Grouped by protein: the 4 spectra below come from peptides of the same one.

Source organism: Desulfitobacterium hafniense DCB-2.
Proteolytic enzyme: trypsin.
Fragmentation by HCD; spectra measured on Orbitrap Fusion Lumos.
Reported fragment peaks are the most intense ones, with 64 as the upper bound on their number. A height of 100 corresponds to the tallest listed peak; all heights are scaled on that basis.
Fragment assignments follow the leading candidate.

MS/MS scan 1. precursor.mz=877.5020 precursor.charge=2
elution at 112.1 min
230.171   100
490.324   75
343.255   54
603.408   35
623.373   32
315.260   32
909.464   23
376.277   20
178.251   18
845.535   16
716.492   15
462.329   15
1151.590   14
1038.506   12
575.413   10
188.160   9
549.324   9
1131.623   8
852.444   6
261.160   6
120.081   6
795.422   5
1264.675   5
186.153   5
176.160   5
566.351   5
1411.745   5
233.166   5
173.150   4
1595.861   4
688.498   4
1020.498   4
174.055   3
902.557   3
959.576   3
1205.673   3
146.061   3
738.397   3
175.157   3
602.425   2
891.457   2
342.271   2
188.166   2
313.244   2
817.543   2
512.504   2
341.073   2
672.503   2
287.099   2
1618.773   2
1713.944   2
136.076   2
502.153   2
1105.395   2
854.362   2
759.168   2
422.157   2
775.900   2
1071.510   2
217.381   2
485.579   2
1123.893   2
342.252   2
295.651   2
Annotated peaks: y1 +K(+229.16) = 376.277, y2 +W(+3.99) = 566.351, y3 +G = 623.373, y4 +D = 738.397, y5 +G = 795.422, y6 +G = 852.444, y7 +G = 909.464, y8 +E = 1038.506, y9 +L = 1151.590, y10 +I = 1264.675, y11 +F = 1411.745, b1 +(+229.16)-L = 343.255, b2 +F = 490.324, b3 +I = 603.408, b4 +L = 716.492, b5 +E = 845.535, b6 +G = 902.557, b7 +G = 959.576, b9 +GD = 1131.623, y2-NH3 = 549.324, y7-H2O = 891.457, y8-H2O = 1020.498, a1 = 315.260, a2 = 462.329, a3 = 575.413, a4 = 688.498, a5 = 817.543, int(FI-CO) = 233.166, int(FI) = 261.160, int(GGGD) = 287.099, imm. F = 120.081, cleaved tag = 230.171
Best candidate: (+229.16)-LFILEGGGDGW(+3.99)K(+229.16) (0.90)

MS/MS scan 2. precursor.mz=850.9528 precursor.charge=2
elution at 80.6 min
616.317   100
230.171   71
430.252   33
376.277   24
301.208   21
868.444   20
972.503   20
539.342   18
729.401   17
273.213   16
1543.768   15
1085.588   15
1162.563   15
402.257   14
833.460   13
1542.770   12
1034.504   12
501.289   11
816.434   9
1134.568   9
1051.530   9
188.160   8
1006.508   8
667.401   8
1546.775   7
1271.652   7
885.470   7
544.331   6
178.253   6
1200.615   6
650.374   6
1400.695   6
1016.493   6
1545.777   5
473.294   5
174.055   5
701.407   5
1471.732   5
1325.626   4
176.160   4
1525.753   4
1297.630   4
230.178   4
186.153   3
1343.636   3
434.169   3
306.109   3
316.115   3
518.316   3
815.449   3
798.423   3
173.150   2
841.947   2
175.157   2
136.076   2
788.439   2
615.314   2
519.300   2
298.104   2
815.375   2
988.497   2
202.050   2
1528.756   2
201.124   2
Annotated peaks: y1 +K(+229.16) = 376.277, y2 +Y = 539.342, y3 +Q = 667.401, y4 +W(+31.99) = 885.470, y5 +S = 972.503, y6 +I = 1085.588, y7 +D = 1200.615, y8 +A = 1271.652, y9 +E = 1400.695, b1 +(+229.16)-A = 301.208, b2 +E = 430.252, b3 +A = 501.289, b4 +D = 616.317, b5 +I = 729.401, b6 +S = 816.434, b7 +W(+31.99) = 1034.504, b8 +Q = 1162.563, b9 +Y = 1325.626, y3-NH3 = 650.374, y4-NH3 = 868.444, b6-H2O = 798.423, b7-H2O = 1016.493, a1 = 273.213, a2 = 402.257, a3 = 473.294, a5 = 701.407, a6 = 788.439, a7 = 1006.508, a8 = 1134.568, a9 = 1297.630, p-H2O++ = 841.947, int(IS) = 201.124, int(EAD-H2O) = 298.104, int(SW(+31.99)) = 306.109, int(EAD) = 316.115, int(SW(+31.99)Q) = 434.169, imm. Y = 136.076, cleaved tag = 230.171
Best candidate: (+229.16)-AEADISW(+31.99)QYK(+229.16) (0.90)

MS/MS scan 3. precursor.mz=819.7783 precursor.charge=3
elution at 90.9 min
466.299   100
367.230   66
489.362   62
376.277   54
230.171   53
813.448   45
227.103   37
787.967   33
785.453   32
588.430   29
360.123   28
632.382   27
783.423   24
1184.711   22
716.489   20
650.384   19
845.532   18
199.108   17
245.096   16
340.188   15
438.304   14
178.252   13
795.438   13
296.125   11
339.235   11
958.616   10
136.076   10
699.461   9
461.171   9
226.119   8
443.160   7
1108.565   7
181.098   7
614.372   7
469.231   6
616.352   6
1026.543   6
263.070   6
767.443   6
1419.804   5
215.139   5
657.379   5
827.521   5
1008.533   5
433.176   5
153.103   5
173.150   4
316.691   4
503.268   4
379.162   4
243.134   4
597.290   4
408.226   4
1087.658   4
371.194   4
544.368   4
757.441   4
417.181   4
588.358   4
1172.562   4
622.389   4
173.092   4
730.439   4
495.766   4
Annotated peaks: y1 +K(+229.16) = 376.277, y2 +L = 489.362, y3 +V = 588.430, y4 +Q = 716.489, y5 +E = 845.532, y6 +L = 958.616, y7 +E = 1087.658, y8 +P = 1184.711, b1 +(+229.16)-H = 367.230, b2 +V = 466.299, b4 +PS = 650.384, b5 +Y = 813.448, b8 +PM(+15.99)D = 1172.562, y4-NH3 = 699.461, y5-H2O = 827.521, b4-H2O++ = 316.691, b5-H2O = 795.438, b8-CH4SO = 1108.565, a1 = 339.235, a2 = 438.304, a4 = 622.389, a5 = 785.453, int(TP-H2O) = 181.098, int(TP) = 199.108, int(EL-CO) = 215.139, int(PE) = 227.103, int(EL) = 243.134, int(PM(+15.99)) = 245.096, int(M(+15.99)D) = 263.070, int(PEL) = 340.188, int(PM(+15.99)D) = 360.123, int(LEQ) = 371.194, int(PM(+15.99)DT) = 461.171, int(PELE) = 469.231, int(PELEQ) = 597.290, imm. Y = 136.076, cleaved tag = 230.171
Best candidate: (+229.16)-HVPSYPM(+15.99)DTPELEQVLK(+229.16) (0.90) or (+229.16)-HVPSYP(+15.99)MDTPELEQVLK(+229.16) (0.10)
The site of the modification is ambiguous.

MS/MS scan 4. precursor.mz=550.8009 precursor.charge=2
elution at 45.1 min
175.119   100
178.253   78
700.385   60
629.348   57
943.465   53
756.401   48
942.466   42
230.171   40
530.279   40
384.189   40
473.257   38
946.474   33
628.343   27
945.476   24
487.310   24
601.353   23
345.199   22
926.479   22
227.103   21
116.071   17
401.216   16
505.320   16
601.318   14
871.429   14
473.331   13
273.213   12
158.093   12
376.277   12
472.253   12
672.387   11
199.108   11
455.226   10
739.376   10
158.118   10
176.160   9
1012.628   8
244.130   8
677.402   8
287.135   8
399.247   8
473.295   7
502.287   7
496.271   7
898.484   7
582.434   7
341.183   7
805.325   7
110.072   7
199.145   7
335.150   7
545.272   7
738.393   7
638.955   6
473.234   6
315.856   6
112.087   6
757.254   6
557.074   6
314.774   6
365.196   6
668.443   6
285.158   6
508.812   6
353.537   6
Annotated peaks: y1 +R = 175.119, y3 +PE = 401.216, y4 +A = 472.253, y6 +GV = 628.343, y7 +Q = 756.401, b1 +(+229.16)-D = 345.199, b2 +Q = 473.257, b3 +G = 530.279, b4 +V = 629.348, b5 +A = 700.385, b7 +PE = 926.479, y1-NH3 = 158.093, y2-NH3 = 287.135, y3-NH3 = 384.189, y4-NH3 = 455.226, y7-H2O = 738.393, y7-NH3 = 739.376, a3 = 502.287, a4 = 601.353, a5 = 672.387, a7 = 898.484, int(PE-CO) = 199.108, int(PE) = 227.103, int(QGV) = 285.158, imm. R-NH3 = 112.087, cleaved tag = 230.171
Best candidate: (+229.16)-DQGVAPER (0.99)

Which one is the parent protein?
Rhodanese domain protein (Dhaf_3866, B8FS94).

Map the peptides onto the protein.
AEADISWQYK (39-48), HVPSYPMDTPELEQVLK (84-100), DQGVAPER (132-139), LFILEGGGDGWK (140-151).

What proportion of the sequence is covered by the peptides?
28% (47 of 166 residues).